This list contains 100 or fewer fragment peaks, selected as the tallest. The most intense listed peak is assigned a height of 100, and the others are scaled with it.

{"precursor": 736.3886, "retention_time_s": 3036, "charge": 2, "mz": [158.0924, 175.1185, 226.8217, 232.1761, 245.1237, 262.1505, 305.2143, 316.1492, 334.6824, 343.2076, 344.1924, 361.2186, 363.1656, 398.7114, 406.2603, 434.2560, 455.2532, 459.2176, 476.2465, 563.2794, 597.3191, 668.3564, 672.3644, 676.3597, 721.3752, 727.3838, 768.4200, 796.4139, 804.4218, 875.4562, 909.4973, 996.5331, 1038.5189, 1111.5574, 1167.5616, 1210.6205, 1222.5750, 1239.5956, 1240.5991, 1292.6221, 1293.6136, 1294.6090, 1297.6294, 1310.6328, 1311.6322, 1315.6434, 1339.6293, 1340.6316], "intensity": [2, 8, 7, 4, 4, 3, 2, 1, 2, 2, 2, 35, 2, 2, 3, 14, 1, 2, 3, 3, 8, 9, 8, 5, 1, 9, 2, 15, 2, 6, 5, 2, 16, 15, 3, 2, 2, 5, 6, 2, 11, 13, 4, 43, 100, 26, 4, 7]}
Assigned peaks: 175.1185 y1 +R | 262.1505 y2 +S | 361.2186 y3 +V | 476.2465 y4 +D | 563.2794 y5 +S | 676.3597 y6 +L | 804.4218 y7 +Q | 875.4562 y8 +A | 1038.5189 y9 +Y | 434.2560 b1 +(+304.21)-E | 597.3191 b2 +Y | 668.3564 b3 +A | 796.4139 b4 +Q | 909.4973 b5 +L | 996.5331 b6 +S | 1111.5574 b7 +D | 1210.6205 b8 +V | 158.0924 y1-NH3 | 245.1237 y2-NH3 | 343.2076 y3-H2O | 344.1924 y3-NH3 | 459.2176 y4-NH3 | 406.2603 a1 | 768.4200 a4 | 727.3838 p-H2O(2+) | 316.1492 internal-LSD | 363.1656 internal-YAQ | 305.2143 intact tag
Sequence: (+304.21)-EYAQLSDVSR, 99%
Modified residues: a TMTpro tag on the N-terminus
Calculated monoisotopic mass: 1470.7639 Da
Mass error: -0.9 ppm
Explained intensity: 42%
Bond coverage: 9 of 9
Observed mass: 1470.763 Da

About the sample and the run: The protease here was trypsin. The mass spectrometer used for acquisition was Orbitrap Fusion Lumos.